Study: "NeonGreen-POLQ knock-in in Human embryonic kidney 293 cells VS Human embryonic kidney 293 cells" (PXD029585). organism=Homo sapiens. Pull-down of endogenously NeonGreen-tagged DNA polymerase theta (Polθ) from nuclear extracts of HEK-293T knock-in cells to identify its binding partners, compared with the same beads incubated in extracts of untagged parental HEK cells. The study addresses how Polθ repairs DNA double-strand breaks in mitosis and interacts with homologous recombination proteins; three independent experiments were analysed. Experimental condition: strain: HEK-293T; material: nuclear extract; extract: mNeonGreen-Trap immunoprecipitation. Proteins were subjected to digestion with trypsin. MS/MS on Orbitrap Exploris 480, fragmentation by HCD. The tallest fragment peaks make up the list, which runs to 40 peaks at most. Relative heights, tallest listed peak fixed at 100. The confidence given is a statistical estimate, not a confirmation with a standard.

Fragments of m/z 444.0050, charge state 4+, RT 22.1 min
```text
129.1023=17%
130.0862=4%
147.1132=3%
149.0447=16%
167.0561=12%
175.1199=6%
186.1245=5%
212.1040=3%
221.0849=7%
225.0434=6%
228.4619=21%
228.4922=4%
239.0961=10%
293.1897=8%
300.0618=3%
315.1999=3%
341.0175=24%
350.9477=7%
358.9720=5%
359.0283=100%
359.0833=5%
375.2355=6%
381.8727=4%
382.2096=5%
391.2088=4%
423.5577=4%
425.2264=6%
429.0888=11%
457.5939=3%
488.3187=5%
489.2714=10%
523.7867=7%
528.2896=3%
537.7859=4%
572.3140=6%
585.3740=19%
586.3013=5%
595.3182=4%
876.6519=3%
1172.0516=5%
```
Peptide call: RHRDGVAGKPNPLLSR (90%)
Modifications: none; Monoisotopic mass: 1771.9918 Da; Mass error: -0.5 ppm; Share of listed intensity explained: 17%; Protein: Zinc finger protein 385A (ZNF385A, Q96PM9); Residues: 284-299; Species: Homo sapiens; Measured neutral mass: 1771.991 Da; Residues the ladder does not order: R1-G8, P10-N11, L14-S15
Fragment ions: 175.1199 y1 +R; 375.2355 y3 +LS; 488.3187 y4 +L; 585.3740 y5 +P; 293.1897 y5^2; 425.2264 b8^2; 489.2714 b9^2 +K; 586.3013 b11-NH3^2